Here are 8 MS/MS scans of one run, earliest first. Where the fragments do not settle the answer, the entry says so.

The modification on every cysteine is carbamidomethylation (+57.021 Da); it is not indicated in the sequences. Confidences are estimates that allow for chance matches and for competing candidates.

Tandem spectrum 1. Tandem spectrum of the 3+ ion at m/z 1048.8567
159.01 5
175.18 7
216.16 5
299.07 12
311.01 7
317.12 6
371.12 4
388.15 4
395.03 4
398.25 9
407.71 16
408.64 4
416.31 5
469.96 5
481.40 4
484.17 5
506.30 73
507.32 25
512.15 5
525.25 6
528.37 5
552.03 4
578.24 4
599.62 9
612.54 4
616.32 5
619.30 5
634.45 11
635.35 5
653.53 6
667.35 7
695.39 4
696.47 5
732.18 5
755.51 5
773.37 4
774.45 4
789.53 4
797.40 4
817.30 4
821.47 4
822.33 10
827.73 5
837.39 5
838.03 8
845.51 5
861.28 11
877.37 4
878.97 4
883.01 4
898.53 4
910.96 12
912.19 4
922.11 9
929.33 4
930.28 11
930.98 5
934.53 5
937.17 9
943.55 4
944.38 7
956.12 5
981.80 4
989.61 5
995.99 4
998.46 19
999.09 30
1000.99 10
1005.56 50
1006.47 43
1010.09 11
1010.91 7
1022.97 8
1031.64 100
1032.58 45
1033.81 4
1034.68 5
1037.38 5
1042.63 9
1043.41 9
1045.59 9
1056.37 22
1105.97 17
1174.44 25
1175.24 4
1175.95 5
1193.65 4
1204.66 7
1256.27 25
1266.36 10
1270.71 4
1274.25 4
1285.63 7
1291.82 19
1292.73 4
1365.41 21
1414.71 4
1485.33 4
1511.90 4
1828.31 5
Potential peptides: no peptide assigned

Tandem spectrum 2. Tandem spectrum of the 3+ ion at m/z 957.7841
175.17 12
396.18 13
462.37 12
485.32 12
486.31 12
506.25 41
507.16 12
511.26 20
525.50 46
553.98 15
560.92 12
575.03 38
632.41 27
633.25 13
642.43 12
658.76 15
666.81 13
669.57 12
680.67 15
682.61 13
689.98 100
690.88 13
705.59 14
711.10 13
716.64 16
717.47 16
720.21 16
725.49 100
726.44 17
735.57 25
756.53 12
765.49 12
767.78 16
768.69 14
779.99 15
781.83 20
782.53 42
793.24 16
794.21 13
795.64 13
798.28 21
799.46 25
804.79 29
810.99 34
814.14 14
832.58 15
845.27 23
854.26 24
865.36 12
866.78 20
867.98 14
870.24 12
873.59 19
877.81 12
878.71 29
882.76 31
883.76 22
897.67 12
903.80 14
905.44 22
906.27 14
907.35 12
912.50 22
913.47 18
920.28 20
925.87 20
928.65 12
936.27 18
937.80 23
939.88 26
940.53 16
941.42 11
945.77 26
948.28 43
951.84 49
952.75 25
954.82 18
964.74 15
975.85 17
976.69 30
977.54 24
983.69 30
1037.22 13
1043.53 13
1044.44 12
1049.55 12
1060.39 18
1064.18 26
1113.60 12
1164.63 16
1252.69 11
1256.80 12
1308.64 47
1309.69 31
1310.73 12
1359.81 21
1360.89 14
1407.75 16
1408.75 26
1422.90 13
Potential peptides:
1) DRVDQALNHVDDAIGSGMATSANLEDR with an M+1 precursor (0.98)
Mods: none
Calculated mass: 2869.3261 Da
Annotated peaks:
- y1+, 175.17
- b9++, 525.50
- b10++, 575.03
- b12++ or b20+++, 689.98
- b13++, 725.49
- y16++ or y7+, 804.79
- b16++, 854.26
- b17++, 882.76
- y8+, 905.44
- y8+ M+1, 906.27
- b8+, 912.50
- b18++, 948.28
- p-H2O+++, 951.84
- y9+, 976.69
- y9+ M+1, 977.54
- b19++, 983.69
- y20++, 1037.22
- b9+, 1049.55
- y11+, 1164.63
- y13+, 1308.64
- y13+ M+1, 1309.69

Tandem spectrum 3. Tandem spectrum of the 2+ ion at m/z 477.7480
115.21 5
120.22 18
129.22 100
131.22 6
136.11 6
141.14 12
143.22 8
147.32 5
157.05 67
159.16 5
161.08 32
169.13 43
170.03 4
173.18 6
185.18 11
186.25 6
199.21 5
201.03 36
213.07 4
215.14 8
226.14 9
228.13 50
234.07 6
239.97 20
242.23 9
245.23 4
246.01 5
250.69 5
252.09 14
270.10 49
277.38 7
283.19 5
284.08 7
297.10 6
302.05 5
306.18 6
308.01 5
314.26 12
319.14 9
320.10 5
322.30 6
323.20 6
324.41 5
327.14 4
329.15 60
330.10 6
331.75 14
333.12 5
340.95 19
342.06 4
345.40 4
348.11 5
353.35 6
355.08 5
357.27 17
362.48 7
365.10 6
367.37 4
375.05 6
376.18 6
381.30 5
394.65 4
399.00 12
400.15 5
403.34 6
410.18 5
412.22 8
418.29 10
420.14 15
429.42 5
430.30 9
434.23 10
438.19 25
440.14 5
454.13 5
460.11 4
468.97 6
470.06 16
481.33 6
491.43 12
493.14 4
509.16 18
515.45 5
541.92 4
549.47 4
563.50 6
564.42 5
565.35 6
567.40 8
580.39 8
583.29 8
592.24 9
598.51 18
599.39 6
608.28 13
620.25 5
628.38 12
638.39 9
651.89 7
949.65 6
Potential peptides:
1) [Carbamyl]-IAEPATPAAA (0.90)
Mods: carbamylation on the N-terminus
Calculated mass: 953.4818 Da
Precursor mass error: -0.4 ppm
Taxon: Methylorubrum extorquens
Annotated peaks:
- a1+, 129.22
- b1+, 157.05
- y2+, 161.08
- y3-NH3+, 215.14
- b2+, 228.13
- y4+ or a3+, 329.15
- b3+, 357.27
- y5-H2O+, 412.22
- y5+, 430.30
- b4+, 454.13
- b6-H2O+, 608.28

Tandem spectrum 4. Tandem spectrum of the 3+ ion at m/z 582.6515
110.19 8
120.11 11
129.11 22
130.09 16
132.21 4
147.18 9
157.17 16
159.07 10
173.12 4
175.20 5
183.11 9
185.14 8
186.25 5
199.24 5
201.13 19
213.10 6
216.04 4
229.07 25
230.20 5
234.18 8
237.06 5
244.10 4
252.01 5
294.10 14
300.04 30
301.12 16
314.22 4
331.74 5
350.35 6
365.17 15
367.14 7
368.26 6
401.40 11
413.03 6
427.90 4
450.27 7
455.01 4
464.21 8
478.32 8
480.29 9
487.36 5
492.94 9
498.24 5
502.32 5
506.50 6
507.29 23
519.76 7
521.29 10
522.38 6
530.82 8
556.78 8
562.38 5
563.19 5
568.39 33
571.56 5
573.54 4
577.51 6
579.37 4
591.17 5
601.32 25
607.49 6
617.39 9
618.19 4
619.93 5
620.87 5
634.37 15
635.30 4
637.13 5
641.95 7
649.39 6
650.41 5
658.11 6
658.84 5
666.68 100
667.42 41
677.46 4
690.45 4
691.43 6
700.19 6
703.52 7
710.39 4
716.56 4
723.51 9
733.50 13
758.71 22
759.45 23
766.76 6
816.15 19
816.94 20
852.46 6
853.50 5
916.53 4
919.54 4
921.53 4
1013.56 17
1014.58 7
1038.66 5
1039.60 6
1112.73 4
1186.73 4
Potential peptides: no confident match

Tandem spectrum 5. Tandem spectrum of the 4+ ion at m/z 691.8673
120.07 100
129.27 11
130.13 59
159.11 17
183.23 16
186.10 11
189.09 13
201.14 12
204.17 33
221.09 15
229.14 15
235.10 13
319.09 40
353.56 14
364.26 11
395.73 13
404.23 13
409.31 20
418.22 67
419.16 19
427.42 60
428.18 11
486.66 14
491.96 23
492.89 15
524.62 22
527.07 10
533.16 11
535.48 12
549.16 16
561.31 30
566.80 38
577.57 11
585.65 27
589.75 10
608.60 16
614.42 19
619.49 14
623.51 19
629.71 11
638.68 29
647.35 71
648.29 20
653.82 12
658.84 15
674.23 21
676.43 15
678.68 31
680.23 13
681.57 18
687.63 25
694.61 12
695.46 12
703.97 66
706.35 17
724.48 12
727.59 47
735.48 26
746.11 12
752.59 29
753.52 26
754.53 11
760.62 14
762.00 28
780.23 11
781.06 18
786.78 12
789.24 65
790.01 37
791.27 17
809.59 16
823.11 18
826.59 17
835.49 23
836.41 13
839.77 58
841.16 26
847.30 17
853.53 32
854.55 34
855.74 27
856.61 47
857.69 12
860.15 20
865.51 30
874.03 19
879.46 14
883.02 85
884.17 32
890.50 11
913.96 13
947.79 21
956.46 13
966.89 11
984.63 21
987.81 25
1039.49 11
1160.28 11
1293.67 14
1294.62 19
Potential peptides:
1) QLRPAWTFSTGLLN[Deamidated]GHEGAPLVVDGK (0.98)
Mods: deamidation on N14
Calculated mass: 2763.4344 Da
Precursor mass error: +2.1 ppm
Annotated peaks:
- F immonium, 120.07
- W immonium, 159.11
- y2+, 204.17
- y3+, 319.09
- y4+, 418.22
- y4+ M+1, 419.16
- b7++, 427.42
- y11++, 561.31
- b11++, 623.51
- y13++, 647.35
- b12++ or b19+++, 680.23
- p-H2O++++, 687.63
- y14++, 703.97
- y7+, 727.59
- b6-NH3+, 735.48
- b6+, 752.59
- y15++, 760.62
- y16++, 789.24
- b7-H2O+, 835.49
- b7-H2O+ M+1, 836.41
- y17++, 839.77
- b7+, 853.53
- b24+++, 854.55
- y18++, 883.02
- y19++, 956.46
- y10+, 984.63
- y13+, 1293.67

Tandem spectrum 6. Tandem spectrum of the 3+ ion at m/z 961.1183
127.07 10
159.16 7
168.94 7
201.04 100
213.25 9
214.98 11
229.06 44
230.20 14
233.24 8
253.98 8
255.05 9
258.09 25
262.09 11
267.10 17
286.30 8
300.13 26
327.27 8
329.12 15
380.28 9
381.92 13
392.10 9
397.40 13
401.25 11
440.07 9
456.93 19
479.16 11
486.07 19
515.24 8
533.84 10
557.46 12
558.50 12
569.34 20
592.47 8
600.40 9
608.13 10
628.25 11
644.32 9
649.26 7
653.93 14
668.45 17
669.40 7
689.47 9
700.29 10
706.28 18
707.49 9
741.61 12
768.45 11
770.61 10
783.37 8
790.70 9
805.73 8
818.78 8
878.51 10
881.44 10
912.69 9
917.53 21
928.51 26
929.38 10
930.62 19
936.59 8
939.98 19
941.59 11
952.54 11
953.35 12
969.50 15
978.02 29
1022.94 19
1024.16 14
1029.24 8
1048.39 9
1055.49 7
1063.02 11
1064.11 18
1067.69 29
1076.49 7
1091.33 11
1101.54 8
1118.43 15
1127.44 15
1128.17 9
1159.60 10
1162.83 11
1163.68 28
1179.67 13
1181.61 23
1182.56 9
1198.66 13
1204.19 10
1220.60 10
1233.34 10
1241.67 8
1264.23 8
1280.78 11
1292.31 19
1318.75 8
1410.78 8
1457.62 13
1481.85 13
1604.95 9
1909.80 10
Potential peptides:
1) DIAGEAAEGLVCDVANDN[Deamidated]GGGQVVLSGHR (0.90)
Mods: deamidation on N18
Calculated mass: 2880.3308 Da
Precursor mass error: +0.8 ppm
Taxon: Methylorubrum extorquens
Annotated peaks:
- a2+, 201.04
- b2+, 229.06
- b3+, 300.13
- b5+, 486.07
- y11++, 533.84
- y5+, 569.34
- b7+, 628.25
- y13++, 649.26
- y6+, 668.45
- y6+ M+1, 669.40
- y15++, 741.61
- y8-NH3+, 878.51
- y18++, 928.51
- y9+, 952.54
- y19++, 978.02
- y21++, 1063.02
- y22++, 1127.44
- y12+, 1181.61
- y12+ M+1, 1182.56
- y24++, 1198.66
- y14+, 1410.78

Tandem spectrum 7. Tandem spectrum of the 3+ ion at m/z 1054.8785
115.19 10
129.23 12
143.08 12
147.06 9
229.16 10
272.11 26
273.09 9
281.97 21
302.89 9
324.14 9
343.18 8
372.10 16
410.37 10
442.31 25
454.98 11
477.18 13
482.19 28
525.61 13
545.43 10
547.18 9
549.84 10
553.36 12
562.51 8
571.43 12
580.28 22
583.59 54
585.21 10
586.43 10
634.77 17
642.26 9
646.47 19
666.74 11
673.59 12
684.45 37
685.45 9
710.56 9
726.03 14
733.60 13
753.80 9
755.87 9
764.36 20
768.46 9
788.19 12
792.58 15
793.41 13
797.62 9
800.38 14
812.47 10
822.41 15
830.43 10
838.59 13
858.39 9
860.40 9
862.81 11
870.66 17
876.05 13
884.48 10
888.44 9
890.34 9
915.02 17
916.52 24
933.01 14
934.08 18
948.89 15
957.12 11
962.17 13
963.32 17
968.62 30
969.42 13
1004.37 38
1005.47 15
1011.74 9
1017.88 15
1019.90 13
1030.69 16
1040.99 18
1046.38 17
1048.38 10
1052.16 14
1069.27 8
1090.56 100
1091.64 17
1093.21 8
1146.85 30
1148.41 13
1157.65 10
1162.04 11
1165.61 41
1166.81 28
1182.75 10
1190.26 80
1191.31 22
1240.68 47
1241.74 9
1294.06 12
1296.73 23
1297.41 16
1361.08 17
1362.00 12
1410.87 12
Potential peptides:
1) AAEAVEIVSIGDAAEIR[Deamidated]DSVPGAEFAPHLAR (0.60)
2) AAEAVEIVSIGDAAEIRDSVPGAEFAPHLAR with an M+1 precursor (0.10)
3) anything else (0.30)
Annotated peaks, taking the likeliest candidate:
- a2+, 115.19
- b2+, 143.08
- b3+, 272.11
- b4+, 343.18
- b5+, 442.31
- b6-H2O+, 553.36
- b6+, 571.43
- y11++, 583.59
- y6-H2O+ or y18+++, 646.47
- b7+, 684.45
- b7+ M+1, 685.45
- y15++, 812.47
- b9+, 870.66
- y18++, 968.62
- y19++, 1004.37
- y9+, 1011.74
- b21++, 1048.38
- y21++, 1090.56
- y22++, 1146.85
- y11+, 1165.61
- y11+ M+1, 1166.81
- y23++, 1190.26
- y25++, 1296.73
- y27++, 1410.87

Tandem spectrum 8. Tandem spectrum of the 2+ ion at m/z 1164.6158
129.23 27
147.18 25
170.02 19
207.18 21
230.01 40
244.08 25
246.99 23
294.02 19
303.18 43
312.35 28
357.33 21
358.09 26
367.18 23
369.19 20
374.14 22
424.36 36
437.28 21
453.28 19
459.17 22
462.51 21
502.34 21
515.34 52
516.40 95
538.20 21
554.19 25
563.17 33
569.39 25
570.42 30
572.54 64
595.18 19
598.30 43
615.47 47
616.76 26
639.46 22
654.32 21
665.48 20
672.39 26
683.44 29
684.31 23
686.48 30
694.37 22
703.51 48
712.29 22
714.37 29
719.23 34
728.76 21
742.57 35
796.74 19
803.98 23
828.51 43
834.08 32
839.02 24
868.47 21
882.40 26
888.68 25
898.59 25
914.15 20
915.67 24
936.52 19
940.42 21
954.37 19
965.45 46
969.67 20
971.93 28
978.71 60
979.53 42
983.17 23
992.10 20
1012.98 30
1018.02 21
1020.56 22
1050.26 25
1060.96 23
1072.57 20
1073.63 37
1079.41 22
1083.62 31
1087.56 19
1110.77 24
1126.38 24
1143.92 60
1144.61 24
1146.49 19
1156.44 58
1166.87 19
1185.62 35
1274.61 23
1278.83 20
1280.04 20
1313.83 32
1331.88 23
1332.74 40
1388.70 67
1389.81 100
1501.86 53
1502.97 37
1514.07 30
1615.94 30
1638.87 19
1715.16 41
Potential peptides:
1) [Carbamyl]-TNDKLVILGGAMGTTALNPDGVK (0.75)
2) anything else (0.25)
Annotated peaks:
- y1-H2O+, 129.23
- y1+, 147.18
- y3+, 303.18
- b3-NH3+, 357.33
- b3+, 374.14
- b4+, 502.34
- y5+, 515.34
- b5-NH3+, 598.30
- b5+, 615.47
- b6+, 714.37
- y7+, 742.57
- y19++, 914.15
- b8+, 940.42
- a9+, 969.67
- y11+, 1072.57
- y13+, 1274.61
- b13+, 1313.83
- y14+, 1331.88
- y15+, 1388.70
- y16+, 1501.86
- y16+ M+1, 1502.97

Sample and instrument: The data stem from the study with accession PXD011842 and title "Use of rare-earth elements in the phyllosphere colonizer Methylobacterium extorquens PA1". Organism: Methylorubrum extorquens PA1. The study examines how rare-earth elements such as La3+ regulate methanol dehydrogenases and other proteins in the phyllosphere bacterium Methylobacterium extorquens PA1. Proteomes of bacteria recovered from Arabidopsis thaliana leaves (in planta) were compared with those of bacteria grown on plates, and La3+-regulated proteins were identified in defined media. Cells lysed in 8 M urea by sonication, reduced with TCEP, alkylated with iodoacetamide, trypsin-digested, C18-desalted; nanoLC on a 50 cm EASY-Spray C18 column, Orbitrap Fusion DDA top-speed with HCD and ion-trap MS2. Conditions of this sample: strain: PA1; material: bacterial cells. Proteins were digested with trypsin. Spectra were recorded on Orbitrap Fusion using HCD fragmentation. The fragment scans are low resolution (about ±0.5 m/z).